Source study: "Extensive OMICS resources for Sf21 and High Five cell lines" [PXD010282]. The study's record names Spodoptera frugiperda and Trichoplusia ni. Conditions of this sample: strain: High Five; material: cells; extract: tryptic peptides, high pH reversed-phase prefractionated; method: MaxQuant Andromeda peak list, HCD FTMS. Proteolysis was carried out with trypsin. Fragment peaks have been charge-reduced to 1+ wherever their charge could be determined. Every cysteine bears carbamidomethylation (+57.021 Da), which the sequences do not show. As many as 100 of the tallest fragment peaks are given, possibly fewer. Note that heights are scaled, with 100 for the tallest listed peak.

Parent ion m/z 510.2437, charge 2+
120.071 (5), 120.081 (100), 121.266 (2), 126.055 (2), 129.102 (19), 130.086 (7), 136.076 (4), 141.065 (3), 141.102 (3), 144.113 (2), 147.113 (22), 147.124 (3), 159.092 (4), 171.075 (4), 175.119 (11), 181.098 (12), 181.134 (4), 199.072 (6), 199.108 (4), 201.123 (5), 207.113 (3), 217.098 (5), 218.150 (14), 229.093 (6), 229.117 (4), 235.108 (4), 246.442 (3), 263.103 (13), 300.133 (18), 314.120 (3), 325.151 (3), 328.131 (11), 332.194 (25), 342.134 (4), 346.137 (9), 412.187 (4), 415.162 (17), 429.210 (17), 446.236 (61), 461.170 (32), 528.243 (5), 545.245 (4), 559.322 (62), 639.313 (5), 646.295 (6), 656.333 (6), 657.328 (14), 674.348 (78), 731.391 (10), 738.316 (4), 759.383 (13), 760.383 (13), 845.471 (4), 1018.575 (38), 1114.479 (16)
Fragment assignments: y1 = 147.113, y2 = 218.150, y3 = 332.194, y4 = 446.236, y5 = 559.322, y6 = 674.348, b2 = 199.072, b3 = 346.137, b4 = 461.170, y1-H2O = 129.102, y1-NH3 = 130.086, y2-NH3 = 201.123, y4-NH3 = 429.210, y6-H2O = 656.333, y6-NH3 = 657.328, b3-H2O = 328.131, a2 = 171.075, internal SF-CO = 207.113, internal SF-H2O = 217.098, internal NN = 229.093, internal DL = 229.117, internal SF = 235.108, internal FD = 263.103, internal NNA = 300.133, imm(F) = 120.081
Interpretation: [-17.0265]-QSFDLNNAK (fairly confident, 85%); alternatively [-17.0265]-QSFDINNAK (doubtful, 15%)
Molecular formula: C44H66N12O16; Calculated monoisotopic mass: 1018.4720 Da; Matched intensity: 72%; Backbone bonds with an ion: 7 of 8; Observed mass: 1018.473 Da